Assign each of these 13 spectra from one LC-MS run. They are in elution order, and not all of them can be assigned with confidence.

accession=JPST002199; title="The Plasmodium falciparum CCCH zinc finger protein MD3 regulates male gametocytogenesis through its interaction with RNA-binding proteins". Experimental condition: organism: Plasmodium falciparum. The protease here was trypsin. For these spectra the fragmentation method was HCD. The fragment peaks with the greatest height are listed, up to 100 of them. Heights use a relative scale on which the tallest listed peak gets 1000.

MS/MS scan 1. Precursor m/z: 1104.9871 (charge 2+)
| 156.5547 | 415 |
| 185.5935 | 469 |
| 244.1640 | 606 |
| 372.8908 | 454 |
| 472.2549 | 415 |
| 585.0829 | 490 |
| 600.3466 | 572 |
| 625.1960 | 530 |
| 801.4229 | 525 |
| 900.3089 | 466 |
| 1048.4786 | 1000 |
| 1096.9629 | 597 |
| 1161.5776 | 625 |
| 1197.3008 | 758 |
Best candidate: NNNQDFNSNIC[+57.0215]SSNKNNPK 90%
Explained peaks:
y(2) 244.1640
y(4) 472.2549
y(5) 600.3466
y(7) 801.4229
y(9) 1048.4786
y(10) 1161.5776

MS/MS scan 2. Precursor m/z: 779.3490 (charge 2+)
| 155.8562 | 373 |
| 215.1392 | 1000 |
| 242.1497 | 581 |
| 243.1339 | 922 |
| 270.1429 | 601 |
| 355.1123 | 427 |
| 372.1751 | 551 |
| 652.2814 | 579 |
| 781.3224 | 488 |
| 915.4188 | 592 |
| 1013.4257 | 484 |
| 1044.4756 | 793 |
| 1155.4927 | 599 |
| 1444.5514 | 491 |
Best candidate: IEEYNKENEMMK 90%
Explained peaks:
y(5) 652.2814
y(6) 781.3224
b(2) 243.1339
b(3) 372.1751
a(2) 215.1392

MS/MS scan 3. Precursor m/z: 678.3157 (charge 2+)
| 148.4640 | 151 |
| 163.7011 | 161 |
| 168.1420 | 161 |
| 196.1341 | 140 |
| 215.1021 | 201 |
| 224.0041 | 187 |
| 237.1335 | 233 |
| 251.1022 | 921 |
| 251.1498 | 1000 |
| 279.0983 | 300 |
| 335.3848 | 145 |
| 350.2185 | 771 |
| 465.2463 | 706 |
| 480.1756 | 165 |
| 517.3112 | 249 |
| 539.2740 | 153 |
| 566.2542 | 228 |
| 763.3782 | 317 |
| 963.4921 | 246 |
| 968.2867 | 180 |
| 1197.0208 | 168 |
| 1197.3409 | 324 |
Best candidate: DYNSLMDQNKK 99%
Explained peaks:
y(4) 517.3112
y(6) 763.3782
y(8) 963.4921
y(9)++ 539.2740
b(2) 279.0983
b(4) 480.1756
a(2) 251.1022

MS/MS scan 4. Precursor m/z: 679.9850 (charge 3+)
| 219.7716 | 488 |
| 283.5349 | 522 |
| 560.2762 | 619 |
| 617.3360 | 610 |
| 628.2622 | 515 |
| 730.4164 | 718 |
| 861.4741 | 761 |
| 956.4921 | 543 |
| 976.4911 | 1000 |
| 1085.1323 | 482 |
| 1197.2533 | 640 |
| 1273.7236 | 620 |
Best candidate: M[+15.9949]NTQTNNNKDMLSNQIR 90%
Explained peaks:
y(5) 617.3360
y(6) 730.4164
y(7) 861.4741
y(8) 976.4911

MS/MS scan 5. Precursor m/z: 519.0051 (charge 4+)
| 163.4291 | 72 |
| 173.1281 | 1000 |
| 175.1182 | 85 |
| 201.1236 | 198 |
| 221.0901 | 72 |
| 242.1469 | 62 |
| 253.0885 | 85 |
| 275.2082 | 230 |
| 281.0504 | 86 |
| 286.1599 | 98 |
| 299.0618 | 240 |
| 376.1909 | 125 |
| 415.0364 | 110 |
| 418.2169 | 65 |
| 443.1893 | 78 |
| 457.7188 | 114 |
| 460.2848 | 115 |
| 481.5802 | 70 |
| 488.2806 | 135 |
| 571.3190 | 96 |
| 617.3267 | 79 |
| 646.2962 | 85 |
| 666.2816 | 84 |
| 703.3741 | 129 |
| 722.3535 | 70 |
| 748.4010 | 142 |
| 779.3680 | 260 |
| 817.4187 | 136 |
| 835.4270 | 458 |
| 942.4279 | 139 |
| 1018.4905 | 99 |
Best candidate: YGEIHDNLLNSNDQGQKK 90%
Explained peaks:
y(2) 275.2082
y(4) 460.2848
y(6) 703.3741
y(7) 817.4187
y(9) 1018.4905
b(2) 221.0901
b(8) 942.4279
y(5)-NH3 571.3190
y(5)-NH3++ 286.1599

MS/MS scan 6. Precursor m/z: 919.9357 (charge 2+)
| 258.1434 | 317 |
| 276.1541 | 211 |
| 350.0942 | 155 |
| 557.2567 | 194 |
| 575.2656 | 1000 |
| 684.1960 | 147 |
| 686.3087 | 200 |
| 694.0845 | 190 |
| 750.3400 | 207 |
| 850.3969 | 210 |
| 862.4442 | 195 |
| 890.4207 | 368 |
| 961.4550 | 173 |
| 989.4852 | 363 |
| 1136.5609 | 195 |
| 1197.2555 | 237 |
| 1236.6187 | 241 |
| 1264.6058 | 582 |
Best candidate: NRYDNNLVFQPSDEK 90%
Explained peaks:
y(2) 276.1541
y(5) 575.2656
y(7) 850.3969
b(7) 890.4207
b(8) 989.4852
b(9) 1136.5609
b(10) 1264.6058
y(2)-H2O 258.1434
y(5)-H2O 557.2567
y(6)-NH3 686.3087
a(10) 1236.6187

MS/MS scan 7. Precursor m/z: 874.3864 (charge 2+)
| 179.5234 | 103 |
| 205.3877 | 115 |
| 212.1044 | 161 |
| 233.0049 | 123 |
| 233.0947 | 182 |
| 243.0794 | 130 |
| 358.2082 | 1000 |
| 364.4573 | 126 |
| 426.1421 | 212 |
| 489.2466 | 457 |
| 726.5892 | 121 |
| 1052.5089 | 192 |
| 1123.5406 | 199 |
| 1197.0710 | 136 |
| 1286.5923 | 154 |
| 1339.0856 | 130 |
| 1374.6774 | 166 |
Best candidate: EMNSYAEGTYIMPNK 90%
Explained peaks:
y(3) 358.2082
y(4) 489.2466
y(9) 1052.5089
y(10) 1123.5406
y(11) 1286.5923
b(2)-H2O 243.0794
a(2) 233.0947

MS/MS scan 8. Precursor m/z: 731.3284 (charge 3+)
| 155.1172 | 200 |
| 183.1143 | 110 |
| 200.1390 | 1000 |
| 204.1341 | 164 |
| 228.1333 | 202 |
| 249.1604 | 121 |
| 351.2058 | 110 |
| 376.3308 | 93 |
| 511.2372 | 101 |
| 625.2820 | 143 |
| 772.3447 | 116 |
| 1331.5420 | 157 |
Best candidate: NILYDNKNDDTNFNC[+57.0215]FGK 90%
Explained peaks:
y(2) 204.1341
y(3) 351.2058
y(4) 511.2372
y(5) 625.2820
y(6) 772.3447
y(11) 1331.5420
b(2) 228.1333
a(2) 200.1390

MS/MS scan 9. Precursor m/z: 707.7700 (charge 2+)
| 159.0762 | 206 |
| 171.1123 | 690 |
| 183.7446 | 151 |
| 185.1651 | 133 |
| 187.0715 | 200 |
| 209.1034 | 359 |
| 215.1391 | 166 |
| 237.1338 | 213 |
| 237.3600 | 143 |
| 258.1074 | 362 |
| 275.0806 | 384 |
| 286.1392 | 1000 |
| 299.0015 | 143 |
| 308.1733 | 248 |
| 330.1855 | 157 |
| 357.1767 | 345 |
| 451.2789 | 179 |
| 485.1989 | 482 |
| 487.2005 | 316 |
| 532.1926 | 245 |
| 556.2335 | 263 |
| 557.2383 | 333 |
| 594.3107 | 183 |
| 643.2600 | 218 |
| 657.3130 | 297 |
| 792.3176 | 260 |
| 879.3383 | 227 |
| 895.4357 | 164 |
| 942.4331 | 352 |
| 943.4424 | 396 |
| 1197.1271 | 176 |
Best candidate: NC[+57.0215]NFSPYHMNM 90%
Explained peaks:
y(4) 532.1926
y(6) 792.3176
y(7) 879.3383
b(2) 275.0806

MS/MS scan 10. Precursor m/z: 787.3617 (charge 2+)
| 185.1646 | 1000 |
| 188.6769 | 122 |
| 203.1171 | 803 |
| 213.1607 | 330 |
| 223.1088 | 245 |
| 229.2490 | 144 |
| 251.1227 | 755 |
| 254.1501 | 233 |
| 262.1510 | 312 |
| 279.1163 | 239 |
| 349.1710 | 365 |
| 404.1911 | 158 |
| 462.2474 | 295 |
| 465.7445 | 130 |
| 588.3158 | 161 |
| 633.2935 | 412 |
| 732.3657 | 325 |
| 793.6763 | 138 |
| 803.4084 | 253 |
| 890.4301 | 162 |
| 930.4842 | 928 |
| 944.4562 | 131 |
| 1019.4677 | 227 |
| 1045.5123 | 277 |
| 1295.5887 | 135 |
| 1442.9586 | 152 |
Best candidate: FMSYDPNGSIISDK 90%
Explained peaks:
y(3) 349.1710
y(4) 462.2474
y(9) 930.4842
y(9)++ 465.7445
y(10) 1045.5123
y(12) 1295.5887
b(2) 279.1163
a(2) 251.1227

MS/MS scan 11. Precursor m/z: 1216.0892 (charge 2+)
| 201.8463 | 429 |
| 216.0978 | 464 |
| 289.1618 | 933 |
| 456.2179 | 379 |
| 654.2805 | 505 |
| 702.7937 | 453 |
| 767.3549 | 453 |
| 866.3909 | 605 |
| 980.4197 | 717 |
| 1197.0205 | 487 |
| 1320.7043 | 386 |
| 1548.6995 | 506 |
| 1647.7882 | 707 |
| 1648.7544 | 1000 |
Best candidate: SGAINNNIVNNNLINNYNADNR 90%
Explained peaks:
y(2) 289.1618
y(8) 980.4197
y(14) 1647.7882
b(3) 216.0978
b(7)-NH3 654.2805
int INNN 456.2179

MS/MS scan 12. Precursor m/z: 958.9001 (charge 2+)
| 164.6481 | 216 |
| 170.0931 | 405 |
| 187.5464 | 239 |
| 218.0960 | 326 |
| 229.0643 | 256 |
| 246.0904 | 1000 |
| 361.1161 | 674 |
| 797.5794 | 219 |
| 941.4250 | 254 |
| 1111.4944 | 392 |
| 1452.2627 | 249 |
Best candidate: NMDISNMMNNNENFTK 60%
Explained peaks:
y(9) 1111.4944
b(2) 246.0904
b(3) 361.1161
b(2)-NH3 229.0643
a(2) 218.0960

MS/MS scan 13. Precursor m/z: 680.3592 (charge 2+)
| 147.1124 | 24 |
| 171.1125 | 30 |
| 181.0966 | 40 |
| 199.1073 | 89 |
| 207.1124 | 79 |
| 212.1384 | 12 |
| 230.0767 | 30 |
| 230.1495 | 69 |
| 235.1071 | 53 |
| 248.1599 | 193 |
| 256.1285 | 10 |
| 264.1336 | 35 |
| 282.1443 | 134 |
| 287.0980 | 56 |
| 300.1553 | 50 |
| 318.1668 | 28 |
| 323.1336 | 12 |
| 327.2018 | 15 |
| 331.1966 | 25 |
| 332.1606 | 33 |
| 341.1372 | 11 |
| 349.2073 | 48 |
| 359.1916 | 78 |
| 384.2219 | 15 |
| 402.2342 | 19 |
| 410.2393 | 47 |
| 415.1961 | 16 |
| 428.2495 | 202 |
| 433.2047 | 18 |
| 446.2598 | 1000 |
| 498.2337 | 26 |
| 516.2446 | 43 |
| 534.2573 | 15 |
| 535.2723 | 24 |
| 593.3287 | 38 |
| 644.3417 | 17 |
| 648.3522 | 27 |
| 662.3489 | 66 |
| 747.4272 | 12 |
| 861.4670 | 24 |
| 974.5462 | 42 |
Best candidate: DNGVLNVISSVDK 90%
Explained peaks:
y(1) 147.1124
y(5) 535.2723
y(6) 648.3522
y(7) 747.4272
y(8) 861.4670
y(9) 974.5462
b(2) 230.0767
b(3) 287.0980